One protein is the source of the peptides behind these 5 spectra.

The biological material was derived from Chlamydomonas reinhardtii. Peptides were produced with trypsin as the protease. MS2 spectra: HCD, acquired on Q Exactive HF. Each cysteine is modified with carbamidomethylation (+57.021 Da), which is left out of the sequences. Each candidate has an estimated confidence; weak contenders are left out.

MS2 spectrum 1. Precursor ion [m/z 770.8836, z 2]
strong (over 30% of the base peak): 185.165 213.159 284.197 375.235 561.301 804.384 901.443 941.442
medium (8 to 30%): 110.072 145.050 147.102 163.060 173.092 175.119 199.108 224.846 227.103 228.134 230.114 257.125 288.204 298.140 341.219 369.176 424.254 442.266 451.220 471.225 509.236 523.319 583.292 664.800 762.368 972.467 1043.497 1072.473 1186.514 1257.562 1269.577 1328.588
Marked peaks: 110.072: imm. H, 175.119: y1+, 185.165: a2+, 213.159: b2+, 257.125: internal AAN, 284.197: b3+, 288.204: y2+, 375.235: y3+, 471.225: y9++, 561.301: y5+, 583.292: b6-NH3+, 664.800: y13++, 762.368: precursor-NH3++, 804.384: y8+, 941.442: y9+, 1072.473: y10+, 1186.514: y11+, 1257.562: y12+, 1328.588: y13+
Leading candidate: VLAANMHGADADSLR
Reliability: firm
Other possibilities: none found

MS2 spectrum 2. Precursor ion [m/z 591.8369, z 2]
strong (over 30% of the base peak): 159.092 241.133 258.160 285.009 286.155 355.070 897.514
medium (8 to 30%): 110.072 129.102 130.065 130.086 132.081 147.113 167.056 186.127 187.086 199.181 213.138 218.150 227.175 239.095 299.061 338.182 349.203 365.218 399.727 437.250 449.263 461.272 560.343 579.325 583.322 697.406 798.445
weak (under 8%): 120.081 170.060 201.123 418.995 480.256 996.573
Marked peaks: 110.072: imm. H, 129.102: y1-H2O+, 130.086: y1-NH3+, 147.113: y1+, 159.092: imm. W, 201.123: y2-NH3+, 218.150: y2+, 258.160: a2+, 286.155: b2+, 338.182: internal VTH, 349.203: y7++, 399.727: y8++, 437.250: internal VVTH, 449.263: y9++, 461.272: y5+, 560.343: y6+, 583.322: precursor-NH3++, 697.406: y7+, 798.445: y8+, 897.514: y9+
Leading candidate: WVVTHVAATAK
Reliability: firm
Other possibilities: none found

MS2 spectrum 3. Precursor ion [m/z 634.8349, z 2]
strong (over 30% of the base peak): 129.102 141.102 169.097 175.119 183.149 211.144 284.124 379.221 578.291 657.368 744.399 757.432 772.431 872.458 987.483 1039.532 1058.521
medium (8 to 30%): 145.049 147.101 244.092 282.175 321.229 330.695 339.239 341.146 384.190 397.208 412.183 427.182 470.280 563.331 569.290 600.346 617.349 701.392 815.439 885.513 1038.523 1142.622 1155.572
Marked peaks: 141.102: internal PA-CO, 169.097: internal PA, 175.119: y1+, 183.149: a2+, 211.144: b2+, 244.092: internal ADG, 284.124: internal PAD, 341.146: internal PADG, 397.208: b4+, 412.183: internal PADGA, 569.290: y12-H2O++, 578.291: y12++, 600.346: y5+, 657.368: y6+, 744.399: y7+, 815.439: y8+, 872.458: y9+, 987.483: y10+, 1058.521: y11+, 1155.572: y12+
Leading candidate: LPADGASGPTNLR
Reliability: firm
Other possibilities: none found

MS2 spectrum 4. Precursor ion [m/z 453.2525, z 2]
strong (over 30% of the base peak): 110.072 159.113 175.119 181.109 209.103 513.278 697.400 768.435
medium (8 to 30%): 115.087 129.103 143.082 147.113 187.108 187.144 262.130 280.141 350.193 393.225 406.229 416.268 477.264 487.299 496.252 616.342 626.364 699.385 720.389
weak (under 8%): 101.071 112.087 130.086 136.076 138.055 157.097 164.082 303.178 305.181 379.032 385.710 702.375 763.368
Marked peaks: 110.072: imm. H, 112.087: imm. R-NH3, 115.087: internal AA-CO, 143.082: internal AA, 175.119: y1+, 181.109: a2+, 209.103: b2+, 262.130: b3-H2O+, 280.141: b3+, 393.225: b4+, 496.252: y5-NH3+, 513.278: y5+, 626.364: y6+, 697.400: y7+, 768.435: y8+
Leading candidate: HAALPPGSR
Reliability: firm
Other possibilities: none found

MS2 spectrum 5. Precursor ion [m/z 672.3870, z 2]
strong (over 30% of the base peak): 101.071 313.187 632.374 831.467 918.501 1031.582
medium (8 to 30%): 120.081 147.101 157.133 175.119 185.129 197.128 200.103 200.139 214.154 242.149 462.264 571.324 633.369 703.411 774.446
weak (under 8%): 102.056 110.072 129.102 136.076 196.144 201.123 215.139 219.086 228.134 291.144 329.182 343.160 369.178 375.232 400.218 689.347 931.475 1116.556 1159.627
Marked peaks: 101.071: imm. Q, 157.133: a2+, 175.119: y1+, 185.129: b2+, 200.103: internal AQ, 201.123: internal LS, 214.154: internal QL-CO, 242.149: internal QL, 313.187: b3+, 329.182: internal QLS, 375.232: y3+, 400.218: internal AQLS, 462.264: y4+, 571.324: y12-H2O++, 632.374: y6+, 703.411: y7+, 774.446: y8+, 831.467: y9+, 918.501: y10+, 1031.582: y11+, 1159.627: y12+
Leading candidate: LAQLSGAAGLSSLR
Reliability: firm
Other possibilities: none found

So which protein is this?
EF-hand domain-containing protein (CHLRE_14g618750v5, A0A2K3CXT1).

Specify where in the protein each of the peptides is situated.
LPADGASGPTNLR (132-144), LAQLSGAAGLSSLR (242-255), VLAANMHGADADSLR (320-334), WVVTHVAATAK (493-503), HAALPPGSR (593-601).

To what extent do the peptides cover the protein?
They cover 62 of 1138 residues (5%).